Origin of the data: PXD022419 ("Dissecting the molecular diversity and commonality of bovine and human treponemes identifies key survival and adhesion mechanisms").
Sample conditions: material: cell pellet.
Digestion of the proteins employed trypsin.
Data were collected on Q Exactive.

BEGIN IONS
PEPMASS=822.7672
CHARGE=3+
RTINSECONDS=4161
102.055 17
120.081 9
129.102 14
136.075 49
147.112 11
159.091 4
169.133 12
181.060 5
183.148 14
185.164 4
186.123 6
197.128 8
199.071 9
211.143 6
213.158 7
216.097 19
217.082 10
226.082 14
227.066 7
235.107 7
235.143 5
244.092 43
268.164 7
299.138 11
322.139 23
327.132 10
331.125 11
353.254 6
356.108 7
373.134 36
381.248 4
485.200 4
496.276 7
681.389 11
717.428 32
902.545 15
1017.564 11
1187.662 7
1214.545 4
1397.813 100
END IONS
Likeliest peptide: NEELSAYYVPLGIDGKPVNFLK (90%)
Modified residues: none | Formula: C115H176N26O34 | Theoretical neutral mass: 2465.2842 Da | Cleavages seen: 7 of 21 | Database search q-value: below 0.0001 | Protein match: Ferredoxin (HMPREF9195_00254, A0AA87NU58) | Position in protein: 173-194 | Precursor neutral mass: 2465.280 Da | Residues whose order the peaks leave open: N1-E2, L4-V9, P10-I13, G15-K16, P17-L21
Fragment annotation: 147.112 = y1 | 717.428 = y6 | 902.545 = y8 | 1017.564 = y9 | 1397.813 = y13 | 244.092 = b2 | 373.134 = b3 | 129.102 = y1-H2O | 226.082 = b2-H2O | 227.066 = b2-NH3 | 356.108 = b3-NH3 | 216.097 = a2 | 169.133 = internal-VP-CO | 183.148 = internal-PL-CO | 186.123 = internal-GK | 197.128 = internal-VP | 211.143 = internal-PL | 235.107 = internal-AY | 268.164 = internal-PLG | 299.138 = internal-YY-CO | 322.139 = internal-SAY | 327.132 = internal-YY | 381.248 = internal-PLGI | 485.200 = internal-SAYY | 496.276 = internal-PLGID | 102.055 = imm(E) | 120.081 = imm(F) | 136.075 = imm(Y)